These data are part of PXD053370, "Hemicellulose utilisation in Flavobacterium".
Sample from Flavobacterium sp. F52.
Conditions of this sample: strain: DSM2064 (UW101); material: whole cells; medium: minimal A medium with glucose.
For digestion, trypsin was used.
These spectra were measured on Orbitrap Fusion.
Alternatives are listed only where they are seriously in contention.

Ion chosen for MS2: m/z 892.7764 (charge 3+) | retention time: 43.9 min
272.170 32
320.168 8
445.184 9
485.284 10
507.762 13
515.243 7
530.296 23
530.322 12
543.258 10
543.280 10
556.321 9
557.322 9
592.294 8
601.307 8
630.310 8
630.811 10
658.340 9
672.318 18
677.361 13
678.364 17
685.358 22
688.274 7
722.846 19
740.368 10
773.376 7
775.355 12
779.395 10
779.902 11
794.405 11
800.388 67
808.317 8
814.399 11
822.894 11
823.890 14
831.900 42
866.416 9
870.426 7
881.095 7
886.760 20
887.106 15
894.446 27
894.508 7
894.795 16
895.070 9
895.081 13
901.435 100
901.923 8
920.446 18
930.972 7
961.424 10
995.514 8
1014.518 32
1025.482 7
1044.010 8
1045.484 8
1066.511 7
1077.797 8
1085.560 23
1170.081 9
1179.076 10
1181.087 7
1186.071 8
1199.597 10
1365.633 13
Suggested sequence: FATPIFDGASLDEINALTDEANVPR
Estimated confidence: 99%
PTMs: none | Chemical formula: C118H182N30O41 | Precursor mass error: -0.2 ppm | Explained intensity: 47% | Cleavages seen: 13 of 24 | Measured neutral mass: 2675.307 Da
What each peak is: y8 901.435 | y7 800.388 | y2 272.170 | y9 1014.518 | y10 1085.560 | b5 530.296 | y6 685.358 | p-H2O+++ 886.760 | b9 920.446 | p-NH3+++ 887.106 | y9++ 507.762 | b6 677.361 | y11 1199.597 | y4 485.284 | y10++ 543.280 | y22++ 1179.076 | y22-H2O++ 1170.081 | y5 556.321 | y16-NH3++ 870.426